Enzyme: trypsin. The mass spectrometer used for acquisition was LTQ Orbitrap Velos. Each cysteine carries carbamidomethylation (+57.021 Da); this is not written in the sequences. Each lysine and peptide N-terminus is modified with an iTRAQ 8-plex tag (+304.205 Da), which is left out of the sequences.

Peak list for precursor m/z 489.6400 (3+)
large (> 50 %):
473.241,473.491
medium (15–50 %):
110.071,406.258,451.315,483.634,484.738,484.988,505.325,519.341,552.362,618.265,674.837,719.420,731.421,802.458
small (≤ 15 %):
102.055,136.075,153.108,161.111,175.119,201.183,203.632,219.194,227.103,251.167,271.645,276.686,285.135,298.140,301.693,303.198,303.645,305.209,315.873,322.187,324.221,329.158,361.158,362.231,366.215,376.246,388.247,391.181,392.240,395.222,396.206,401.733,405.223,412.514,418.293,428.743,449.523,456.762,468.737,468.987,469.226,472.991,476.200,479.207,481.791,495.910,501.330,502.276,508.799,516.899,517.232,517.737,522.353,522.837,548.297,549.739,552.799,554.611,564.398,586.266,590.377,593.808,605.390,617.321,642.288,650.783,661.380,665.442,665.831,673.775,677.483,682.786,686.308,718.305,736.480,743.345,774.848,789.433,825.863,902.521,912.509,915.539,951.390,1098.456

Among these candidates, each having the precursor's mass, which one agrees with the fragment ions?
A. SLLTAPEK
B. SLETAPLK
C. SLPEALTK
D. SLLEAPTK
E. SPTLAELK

C
The b and y ion matches total 4 for A, 5 for B, 11 for C, 7 for D and 3 for E.

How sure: 0.99
Annotated peaks: 451.315 = y1, 552.362 = y2, 276.686 = y2++, 665.442 = y3, 736.480 = y4, 481.791 = y6++, 392.240 = b1, 505.325 = b2, 731.421 = b4, 802.458 = b5, 915.539 = b6, 324.221 = y3-H2O++, 483.634 = precursor-H2O+++, 102.055 = Imm-E, 305.209 = cleaved tag